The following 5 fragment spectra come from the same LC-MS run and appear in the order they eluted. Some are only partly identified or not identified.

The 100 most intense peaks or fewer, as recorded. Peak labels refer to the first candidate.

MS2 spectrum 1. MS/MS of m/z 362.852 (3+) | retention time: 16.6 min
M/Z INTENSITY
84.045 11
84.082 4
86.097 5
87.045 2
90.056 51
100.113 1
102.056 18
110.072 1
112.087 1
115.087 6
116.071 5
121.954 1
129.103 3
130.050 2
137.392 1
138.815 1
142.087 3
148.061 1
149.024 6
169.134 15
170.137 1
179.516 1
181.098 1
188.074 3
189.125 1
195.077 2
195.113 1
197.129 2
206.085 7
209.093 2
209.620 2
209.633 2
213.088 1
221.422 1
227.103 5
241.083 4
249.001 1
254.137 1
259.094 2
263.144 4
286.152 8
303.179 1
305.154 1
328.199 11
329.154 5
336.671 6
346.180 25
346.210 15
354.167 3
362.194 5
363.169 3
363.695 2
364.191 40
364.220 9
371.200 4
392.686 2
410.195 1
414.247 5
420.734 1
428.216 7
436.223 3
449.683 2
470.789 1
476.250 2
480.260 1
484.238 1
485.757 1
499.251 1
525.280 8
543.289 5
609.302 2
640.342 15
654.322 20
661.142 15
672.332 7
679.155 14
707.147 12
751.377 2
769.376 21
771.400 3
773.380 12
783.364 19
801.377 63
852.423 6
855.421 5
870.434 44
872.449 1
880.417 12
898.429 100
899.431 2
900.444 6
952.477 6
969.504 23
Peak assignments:
84.045 Imm-E-H2O
84.082 Imm-K-NH3
90.056 y1
102.056 Imm-E
112.087 Imm-R-NH3
169.134 internal-PV-CO
170.137 internal-PV-CO iso1
189.125 y2
197.129 internal-PV
209.093 internal-EP-H2O
227.103 internal-EP
241.083 internal-EE-H2O
259.094 internal-EE
263.144 b4-H2O++
286.152 b2
336.671 b5++
414.247 b3
499.251 b8++
525.280 b4-H2O
543.289 b4
654.322 b5-H2O
672.332 b5
773.380 a6
783.364 b6-H2O
801.377 b6
870.434 a7
880.417 b7-H2O
898.429 b7
899.431 b7 iso1
Top hit: REKEEEPVA
Assignment confidence: 85%
Could also be: ERKEEEPVA (15%)
Calculated monoisotopic mass: 1085.5353 Da
Explained intensity: 56%
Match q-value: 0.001

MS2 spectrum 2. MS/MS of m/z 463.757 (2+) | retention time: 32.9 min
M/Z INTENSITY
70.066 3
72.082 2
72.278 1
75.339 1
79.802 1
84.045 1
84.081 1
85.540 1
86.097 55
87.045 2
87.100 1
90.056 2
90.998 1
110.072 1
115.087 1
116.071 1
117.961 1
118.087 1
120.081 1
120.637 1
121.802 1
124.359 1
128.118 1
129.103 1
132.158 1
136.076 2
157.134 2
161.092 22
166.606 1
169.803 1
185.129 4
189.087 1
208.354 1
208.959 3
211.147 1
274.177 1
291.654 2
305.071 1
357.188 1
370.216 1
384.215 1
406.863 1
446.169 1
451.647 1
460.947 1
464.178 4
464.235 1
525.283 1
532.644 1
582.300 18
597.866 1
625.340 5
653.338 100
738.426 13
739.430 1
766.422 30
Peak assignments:
70.066 Imm-P
84.045 Imm-E-H2O
86.097 Imm-L/I
87.100 Imm-L/I iso1
90.056 y1
157.134 internal-AL-CO
161.092 y2
185.129 internal-AL
274.177 y3
291.654 b6++
357.188 b3
525.283 b5
582.300 b6
625.340 a7
653.338 b7
738.426 a8
739.430 a8 iso1
766.422 b8
Top hit: REAPAGALAA
Assignment confidence: 80%
Could also be: RNVPDALAA (10%)

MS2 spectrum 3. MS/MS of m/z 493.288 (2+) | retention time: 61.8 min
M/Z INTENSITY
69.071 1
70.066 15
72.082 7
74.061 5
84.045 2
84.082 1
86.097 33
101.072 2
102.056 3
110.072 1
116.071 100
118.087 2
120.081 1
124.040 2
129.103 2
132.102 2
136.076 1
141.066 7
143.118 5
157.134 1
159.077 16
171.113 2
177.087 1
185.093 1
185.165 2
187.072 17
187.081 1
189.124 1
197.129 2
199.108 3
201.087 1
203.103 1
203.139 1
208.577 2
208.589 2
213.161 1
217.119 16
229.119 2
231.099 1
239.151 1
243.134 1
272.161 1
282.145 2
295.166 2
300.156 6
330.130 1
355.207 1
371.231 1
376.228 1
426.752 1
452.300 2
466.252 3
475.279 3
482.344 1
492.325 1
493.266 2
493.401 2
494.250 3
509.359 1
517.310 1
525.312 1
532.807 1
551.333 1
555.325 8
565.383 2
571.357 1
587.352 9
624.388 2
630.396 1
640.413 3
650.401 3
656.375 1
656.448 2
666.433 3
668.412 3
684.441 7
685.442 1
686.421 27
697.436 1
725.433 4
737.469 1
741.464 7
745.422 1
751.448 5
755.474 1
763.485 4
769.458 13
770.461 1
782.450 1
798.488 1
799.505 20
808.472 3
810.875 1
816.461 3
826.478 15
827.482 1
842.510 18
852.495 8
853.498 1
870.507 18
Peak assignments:
70.066 Imm-P
72.082 Imm-V
74.061 Imm-T
84.045 Imm-E-H2O
86.097 Imm-L/I
102.056 Imm-E
116.071 y1
159.077 a2
185.093 internal-TT-H2O
185.165 internal-IV-CO
187.072 b2
199.108 y2-H2O
203.103 internal-TT
213.161 internal-IV
217.119 y2
243.134 internal-EI
272.161 a3
282.145 b3-H2O
300.156 b3
376.228 b7-H2O++
426.752 b8-H2O++
482.344 internal-IVRL
555.325 b5
587.352 y5
640.413 a6
650.401 b6-H2O
668.412 b6
686.421 y6
741.464 a7
751.448 b7-H2O
769.458 b7
770.461 b7 iso1
799.505 y7
842.510 a8
852.495 b8-H2O
853.498 b8-H2O iso1
870.507 b8
Top hit: GEIVRLTTP
Assignment confidence: 99%
Calculated monoisotopic mass: 984.5604 Da
Explained intensity: 76%
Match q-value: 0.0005

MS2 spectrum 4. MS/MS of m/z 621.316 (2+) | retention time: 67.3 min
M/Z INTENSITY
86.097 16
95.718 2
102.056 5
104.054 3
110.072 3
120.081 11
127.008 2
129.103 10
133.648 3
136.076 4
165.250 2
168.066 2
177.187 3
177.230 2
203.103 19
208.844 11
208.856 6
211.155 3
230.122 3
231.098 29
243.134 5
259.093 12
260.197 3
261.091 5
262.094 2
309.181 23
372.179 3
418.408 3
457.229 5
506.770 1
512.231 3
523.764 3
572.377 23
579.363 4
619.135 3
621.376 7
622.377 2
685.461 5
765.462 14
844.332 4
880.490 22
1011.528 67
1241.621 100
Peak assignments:
86.097 Imm-L/I
102.056 Imm-E
104.054 Imm-M
136.076 Imm-Y
203.103 a2
231.098 b2
579.363 y4
765.462 y6
880.490 y7
1011.528 y8
1241.621 p
Top hit: TEMDSVKRYL
Assignment confidence: 90%
Calculated monoisotopic mass: 1240.6122 Da
Explained intensity: 62%
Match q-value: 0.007

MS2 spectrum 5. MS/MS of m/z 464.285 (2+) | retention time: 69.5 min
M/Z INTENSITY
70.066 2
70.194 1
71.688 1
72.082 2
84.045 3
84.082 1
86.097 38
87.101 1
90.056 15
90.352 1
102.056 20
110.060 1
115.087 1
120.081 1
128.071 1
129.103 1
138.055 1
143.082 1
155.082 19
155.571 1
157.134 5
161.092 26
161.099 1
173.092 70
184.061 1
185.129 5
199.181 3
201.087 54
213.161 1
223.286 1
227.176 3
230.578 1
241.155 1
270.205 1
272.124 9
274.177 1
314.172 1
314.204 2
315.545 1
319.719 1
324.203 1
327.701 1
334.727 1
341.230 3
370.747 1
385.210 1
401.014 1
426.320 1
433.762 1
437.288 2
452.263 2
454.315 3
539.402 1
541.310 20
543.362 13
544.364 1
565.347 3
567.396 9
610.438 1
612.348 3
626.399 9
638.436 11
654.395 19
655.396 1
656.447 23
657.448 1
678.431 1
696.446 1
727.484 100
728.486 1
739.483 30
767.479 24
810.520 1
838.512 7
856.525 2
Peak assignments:
84.045 Imm-E-H2O
86.097 Imm-L/I
87.101 Imm-L/I iso1
90.056 y1
102.056 Imm-E
143.082 y2-H2O
157.134 internal-AI-CO
161.092 y2
173.092 a2
185.129 internal-AI
199.181 internal-IL-CO
201.087 b2
227.176 internal-IL
272.124 b3
274.177 y3
314.172 internal-EAI
327.701 b6++
341.230 internal-AIR
385.210 b4
454.315 internal-AIRI
541.310 b5
543.362 y5
544.364 y5 iso1
626.399 a6
654.395 b6
655.396 b6 iso1
656.447 y6
657.448 y6 iso1
727.484 y7
728.486 y7 iso1
739.483 a7
767.479 b7
810.520 a8
838.512 b8
856.525 y8
Top hit: AEAIRILAA
Assignment confidence: 99%
Calculated monoisotopic mass: 926.5549 Da
Explained intensity: 87%
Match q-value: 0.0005

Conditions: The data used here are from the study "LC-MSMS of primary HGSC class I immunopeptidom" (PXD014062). The biological material was derived from Homo sapiens. Survey of the MHC class I immunopeptidome of primary high-grade serous ovarian cancer tumors to find tumor-specific antigens, including those from non-exonic and aberrantly expressed sequences. Each tumor was analysed separately, with some tumors injected twice; there are no treatment or control groups. Sample details: material: ovarian tumor tissue; clinical group: high-grade serous ovarian carcinoma; extract: MHC class I immunoprecipitated peptides (W6/32). Digestion: none; peptides measured without protease treatment. The mass spectrometer was Q Exactive HF.